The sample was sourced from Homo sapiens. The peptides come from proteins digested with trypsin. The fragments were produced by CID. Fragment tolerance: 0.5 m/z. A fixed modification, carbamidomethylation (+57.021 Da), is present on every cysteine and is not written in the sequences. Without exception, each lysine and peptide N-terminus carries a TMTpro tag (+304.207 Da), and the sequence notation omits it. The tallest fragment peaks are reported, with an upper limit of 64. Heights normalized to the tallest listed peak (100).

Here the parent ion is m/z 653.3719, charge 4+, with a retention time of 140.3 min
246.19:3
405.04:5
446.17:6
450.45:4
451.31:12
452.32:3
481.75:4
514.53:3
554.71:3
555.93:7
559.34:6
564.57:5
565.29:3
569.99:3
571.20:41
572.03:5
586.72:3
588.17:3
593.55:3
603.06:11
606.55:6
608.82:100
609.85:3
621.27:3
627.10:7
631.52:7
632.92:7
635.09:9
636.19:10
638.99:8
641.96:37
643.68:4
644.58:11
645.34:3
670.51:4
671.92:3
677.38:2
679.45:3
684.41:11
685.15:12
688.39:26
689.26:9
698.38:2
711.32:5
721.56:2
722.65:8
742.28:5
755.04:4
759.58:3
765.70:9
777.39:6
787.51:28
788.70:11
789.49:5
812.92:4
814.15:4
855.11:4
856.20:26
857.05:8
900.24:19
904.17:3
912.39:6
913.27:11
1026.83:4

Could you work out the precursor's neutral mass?
A neutral mass of 2609.458 Da follows from (m/z − 1.00728) × 4.

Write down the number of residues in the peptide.
It has 22 residues.

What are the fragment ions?
246.19 is y(2) | 446.17 is y(4) | 559.34 is y(5) | 571.20 is b(8)++ | 635.09 is b(10)++ | 671.92 is y(12)++ | 684.41 is b(11)++ | 688.39 is y(6) | 689.26 is y(6) isotope | 711.32 is b(4)-NH3 | 787.51 is y(7) | 788.70 is y(7) isotope | 856.20 is b(14)++ | 900.24 is y(8) | 912.39 is b(15)++

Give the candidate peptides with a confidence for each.
RPGLEGLLAGVDNNLVELEAAR
Estimated probability: 99%
Alternatives: none